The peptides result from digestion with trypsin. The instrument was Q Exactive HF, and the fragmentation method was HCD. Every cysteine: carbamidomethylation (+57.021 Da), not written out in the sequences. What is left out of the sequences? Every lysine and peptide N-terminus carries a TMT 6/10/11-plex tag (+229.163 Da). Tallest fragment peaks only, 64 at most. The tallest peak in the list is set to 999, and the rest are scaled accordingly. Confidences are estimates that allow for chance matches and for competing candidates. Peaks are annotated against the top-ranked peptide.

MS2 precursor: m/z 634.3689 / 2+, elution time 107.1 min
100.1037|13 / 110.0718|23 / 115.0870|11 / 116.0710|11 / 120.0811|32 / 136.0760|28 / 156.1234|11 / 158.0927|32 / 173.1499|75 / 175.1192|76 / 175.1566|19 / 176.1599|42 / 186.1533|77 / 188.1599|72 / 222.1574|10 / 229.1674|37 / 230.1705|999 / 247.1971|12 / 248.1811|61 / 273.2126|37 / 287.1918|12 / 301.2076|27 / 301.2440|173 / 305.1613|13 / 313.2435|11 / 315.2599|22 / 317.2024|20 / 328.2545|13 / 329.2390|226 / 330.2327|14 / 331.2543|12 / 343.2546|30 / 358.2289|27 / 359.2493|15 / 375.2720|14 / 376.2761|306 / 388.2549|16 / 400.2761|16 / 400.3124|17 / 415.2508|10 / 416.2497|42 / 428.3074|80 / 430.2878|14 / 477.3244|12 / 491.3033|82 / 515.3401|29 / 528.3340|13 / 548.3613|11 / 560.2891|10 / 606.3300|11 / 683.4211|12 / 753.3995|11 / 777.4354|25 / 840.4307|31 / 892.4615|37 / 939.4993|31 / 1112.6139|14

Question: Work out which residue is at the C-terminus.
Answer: That is lysine (K).

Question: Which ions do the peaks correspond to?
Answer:
230.1705	cleaved tag
376.2761	y1
329.2390	b1
301.2440	a1
491.3033	y2
428.3074	b2
892.4615	b6
120.0811	imm. F
939.4993	y6
840.4307	y5
515.3401	b3
777.4354	b5
400.3124	a2
359.2493	y1-17
606.3300	y3
753.3995	y4

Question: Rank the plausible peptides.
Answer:
#1 VVSFDDK (prob. 0.99)